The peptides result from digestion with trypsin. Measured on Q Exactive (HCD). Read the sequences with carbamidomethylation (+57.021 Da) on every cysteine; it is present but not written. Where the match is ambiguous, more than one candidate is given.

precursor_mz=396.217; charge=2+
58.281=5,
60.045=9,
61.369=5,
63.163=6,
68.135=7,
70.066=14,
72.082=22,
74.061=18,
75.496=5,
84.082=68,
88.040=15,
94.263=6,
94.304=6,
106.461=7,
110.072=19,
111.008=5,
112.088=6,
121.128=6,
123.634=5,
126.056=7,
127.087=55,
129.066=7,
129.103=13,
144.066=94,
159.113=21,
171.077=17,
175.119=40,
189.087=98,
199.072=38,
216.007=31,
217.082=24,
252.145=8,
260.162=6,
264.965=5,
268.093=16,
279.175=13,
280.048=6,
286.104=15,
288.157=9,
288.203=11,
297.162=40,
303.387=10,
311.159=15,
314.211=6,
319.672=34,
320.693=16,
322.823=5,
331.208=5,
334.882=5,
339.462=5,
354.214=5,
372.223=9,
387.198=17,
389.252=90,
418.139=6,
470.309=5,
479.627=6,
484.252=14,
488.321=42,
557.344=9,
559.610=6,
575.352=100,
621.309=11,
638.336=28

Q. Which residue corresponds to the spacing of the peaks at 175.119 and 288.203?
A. The observed gap, 113.084, agrees with the residue mass of leucine or isoleucine (L/I), 113.084.

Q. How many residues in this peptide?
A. Residues: 7.

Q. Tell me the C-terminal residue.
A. Arginine [R].

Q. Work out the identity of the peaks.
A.
immonium S: 60.045
immonium V: 72.082
immonium T: 74.061
a1: 88.040
immonium R-NH3: 112.088
y1: 175.119
a2: 189.087
b2-H2O: 199.072
b2: 217.082
y5-H2O^2: 279.175
b3-H2O: 286.104
TSV internal: 288.157
y2: 288.203
VTI internal: 314.211
y3-NH3: 372.223
y3: 389.252
y4-H2O: 470.309
y4: 488.321
y5-H2O: 557.344
y5: 575.352

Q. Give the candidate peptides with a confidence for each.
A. {"DTSVTIR": "very strong, 98%"}

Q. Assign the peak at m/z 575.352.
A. The peak at m/z 575.352 is assigned to y5, which represents the last 5 residues (SVTIR), charge 1+.

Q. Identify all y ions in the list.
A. y1, y2, y3, y4 and y5.

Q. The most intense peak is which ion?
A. m/z 575.352, ion y5, the last 5 residues (SVTIR), charge 1+.

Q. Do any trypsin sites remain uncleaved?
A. No missed cleavages.